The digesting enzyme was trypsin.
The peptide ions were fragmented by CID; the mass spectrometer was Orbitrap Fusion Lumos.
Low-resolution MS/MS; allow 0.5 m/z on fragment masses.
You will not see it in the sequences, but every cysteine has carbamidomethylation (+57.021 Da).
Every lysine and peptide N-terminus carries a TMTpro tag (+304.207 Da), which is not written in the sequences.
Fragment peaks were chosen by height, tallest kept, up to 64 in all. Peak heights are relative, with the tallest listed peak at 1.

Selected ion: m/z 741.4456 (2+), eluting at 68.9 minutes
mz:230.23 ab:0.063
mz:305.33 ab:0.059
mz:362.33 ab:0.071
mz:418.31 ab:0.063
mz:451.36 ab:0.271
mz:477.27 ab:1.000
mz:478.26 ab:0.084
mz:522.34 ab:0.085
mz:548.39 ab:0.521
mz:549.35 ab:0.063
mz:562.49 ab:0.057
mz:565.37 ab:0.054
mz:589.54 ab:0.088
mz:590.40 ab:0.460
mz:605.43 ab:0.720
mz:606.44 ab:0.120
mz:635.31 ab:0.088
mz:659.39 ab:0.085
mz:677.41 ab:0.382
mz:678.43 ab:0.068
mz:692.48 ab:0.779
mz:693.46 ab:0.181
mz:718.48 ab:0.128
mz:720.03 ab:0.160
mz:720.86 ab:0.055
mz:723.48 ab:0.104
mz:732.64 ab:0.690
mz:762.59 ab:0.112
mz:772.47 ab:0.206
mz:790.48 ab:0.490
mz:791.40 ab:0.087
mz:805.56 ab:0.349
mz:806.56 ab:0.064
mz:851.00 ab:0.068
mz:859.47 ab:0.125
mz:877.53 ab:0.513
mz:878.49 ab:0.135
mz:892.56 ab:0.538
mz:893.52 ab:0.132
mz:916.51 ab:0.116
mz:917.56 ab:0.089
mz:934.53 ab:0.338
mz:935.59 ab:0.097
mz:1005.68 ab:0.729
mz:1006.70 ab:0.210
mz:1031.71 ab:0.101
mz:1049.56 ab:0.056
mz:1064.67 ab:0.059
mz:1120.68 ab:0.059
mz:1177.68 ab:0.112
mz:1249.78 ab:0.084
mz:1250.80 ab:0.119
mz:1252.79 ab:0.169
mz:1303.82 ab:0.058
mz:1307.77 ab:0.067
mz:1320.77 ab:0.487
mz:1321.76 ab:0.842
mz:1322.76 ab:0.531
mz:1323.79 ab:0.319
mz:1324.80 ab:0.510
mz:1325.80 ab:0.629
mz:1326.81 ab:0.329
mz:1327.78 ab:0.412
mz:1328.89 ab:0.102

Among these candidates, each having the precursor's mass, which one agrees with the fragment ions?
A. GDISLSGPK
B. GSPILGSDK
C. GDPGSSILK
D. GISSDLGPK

Best fit: A
b and y ion matches: 16 for A, 7 for B, 9 for C and 10 for D.

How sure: near certain, 99%
Fragment matches: {"362.33": "b1", "451.36": "y1", "477.27": "b2", "478.26": "b2 13C", "548.39": "y2", "549.35": "y2 13C", "562.49": "a3", "590.40": "b3", "605.43": "y3", "606.44": "y3 13C", "659.39": "b4-H2O", "677.41": "b4", "678.43": "b4 13C", "692.48": "y4", "693.46": "y4 13C", "732.64": "precursor-H2O²⁺", "772.47": "b5-H2O", "790.48": "b5", "791.40": "b5 13C", "805.56": "y5", "806.56": "y5 13C", "859.47": "b6-H2O", "877.53": "b6", "878.49": "b6 13C", "892.56": "y6", "893.52": "y6 13C", "916.51": "b7-H2O", "934.53": "b7", "935.59": "b7 13C", "1005.68": "y7", "1006.70": "y7 13C", "1031.71": "b8", "1120.68": "y8"}